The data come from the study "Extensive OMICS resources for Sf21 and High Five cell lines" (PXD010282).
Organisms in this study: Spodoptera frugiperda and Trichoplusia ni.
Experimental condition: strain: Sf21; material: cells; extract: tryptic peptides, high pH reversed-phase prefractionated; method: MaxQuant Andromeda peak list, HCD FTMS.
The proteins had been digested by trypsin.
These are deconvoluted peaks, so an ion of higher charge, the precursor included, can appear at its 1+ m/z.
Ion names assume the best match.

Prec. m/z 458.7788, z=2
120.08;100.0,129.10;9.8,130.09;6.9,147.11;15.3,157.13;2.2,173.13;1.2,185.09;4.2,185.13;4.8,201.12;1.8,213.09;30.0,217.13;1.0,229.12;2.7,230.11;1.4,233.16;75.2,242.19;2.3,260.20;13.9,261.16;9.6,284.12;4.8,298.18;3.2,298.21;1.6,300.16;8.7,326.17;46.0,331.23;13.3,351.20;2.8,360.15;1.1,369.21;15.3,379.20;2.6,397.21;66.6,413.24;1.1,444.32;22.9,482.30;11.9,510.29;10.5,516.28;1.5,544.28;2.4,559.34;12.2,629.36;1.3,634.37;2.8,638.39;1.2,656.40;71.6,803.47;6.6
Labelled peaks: 120.08 (imm. F); 233.16 (a2); 656.40 (y6); 397.21 (PDLA internal); 326.17 (PDL internal); 213.09 (PD internal); 444.32 (y4); 147.11 (y1); 260.20 (y2); 331.23 (y3); 559.34 (y5); 510.29 (PDLAI internal); 129.10 (y1-H2O); 261.16 (b2); 300.16 (DLA internal); 130.09 (y1-NH3); 803.47 (y7); 185.13 (LA internal); 185.09 (PD-CO internal); 229.12 (DL internal); 242.19 (y2-H2O); 157.13 (LA-CO internal); 201.12 (DL-CO internal); 298.21 (LAI internal); 638.39 (y6-H2O); 413.24 (DLAI internal); 360.15 (FPD internal)
Assignment: IFPDLAIK [99%]
Mods: none | Molecular formula: C45H73N9O11 | Intensity explained: 91% | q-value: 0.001 | From protein: Eukaryotic translation initiation factor 4H isoform X1 (LOC118274793, A0A9R0DCT1) | Taxon: Spodoptera frugiperda